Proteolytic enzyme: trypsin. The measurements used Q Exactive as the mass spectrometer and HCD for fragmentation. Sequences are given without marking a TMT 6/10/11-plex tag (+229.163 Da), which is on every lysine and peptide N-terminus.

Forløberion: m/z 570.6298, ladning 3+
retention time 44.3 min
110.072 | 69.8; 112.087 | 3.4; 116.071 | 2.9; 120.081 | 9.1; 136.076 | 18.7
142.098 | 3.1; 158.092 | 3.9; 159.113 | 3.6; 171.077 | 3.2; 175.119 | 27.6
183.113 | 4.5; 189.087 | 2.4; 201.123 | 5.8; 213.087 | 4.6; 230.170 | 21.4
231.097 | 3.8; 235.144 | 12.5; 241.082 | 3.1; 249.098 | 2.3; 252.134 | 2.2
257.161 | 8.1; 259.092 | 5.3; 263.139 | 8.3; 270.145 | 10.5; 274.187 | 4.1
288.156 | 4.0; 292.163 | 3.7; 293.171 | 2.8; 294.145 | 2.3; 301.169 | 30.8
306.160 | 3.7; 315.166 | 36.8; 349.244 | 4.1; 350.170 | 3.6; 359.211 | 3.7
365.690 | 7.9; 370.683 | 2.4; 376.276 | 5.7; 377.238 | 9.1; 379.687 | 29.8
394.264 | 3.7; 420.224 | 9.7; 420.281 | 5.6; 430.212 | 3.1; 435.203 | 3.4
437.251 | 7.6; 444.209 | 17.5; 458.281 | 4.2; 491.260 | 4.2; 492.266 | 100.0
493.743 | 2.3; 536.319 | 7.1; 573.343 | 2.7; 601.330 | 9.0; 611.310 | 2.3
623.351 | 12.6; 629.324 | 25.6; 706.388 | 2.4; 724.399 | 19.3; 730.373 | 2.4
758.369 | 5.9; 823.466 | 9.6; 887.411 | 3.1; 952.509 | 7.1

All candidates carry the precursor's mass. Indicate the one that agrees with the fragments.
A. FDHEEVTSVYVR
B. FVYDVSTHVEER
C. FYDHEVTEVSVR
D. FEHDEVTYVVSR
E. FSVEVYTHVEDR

The answer is A.

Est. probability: 0.99
Peak identities: y1 at 175.119 | y2 at 274.187 | y3 at 437.251 | y4 at 536.319 | y5 at 623.351 | y6 at 724.399 | y7 at 823.466 | y8 at 952.509 | b1 at 377.238 | b2 at 492.266 | b3 at 629.324 | b3^2+ at 315.166 | b4 at 758.369 | b4^2+ at 379.687 | b5 at 887.411 | b5^2+ at 444.209 | b6^2+ at 493.743 | y1-NH3 at 158.092 | y2-NH3 at 257.161 | y3-NH3 at 420.224 | y6-H2O at 706.388 | b3-H2O at 611.310 | b3-H2O^2+ at 306.160 | b4-H2O^2+ at 370.683 | b5-H2O^2+ at 435.203 | a1 at 349.244 | a3 at 601.330 | a4 at 730.373 | internal TS-H2O at 171.077 | internal VT-H2O at 183.113 | internal TS at 189.087 | internal VT at 201.123 | internal EE-CO at 231.097 | internal VY-CO at 235.144 | internal EE-H2O at 241.082 | internal EE at 259.092 | internal VY at 263.139 | internal VTS-H2O at 270.145 | internal VTS at 288.156 | internal SVY at 350.170 | immonium H at 110.072 | immonium R-NH3 at 112.087 | immonium F at 120.081 | immonium Y at 136.076 | tag ion at 230.170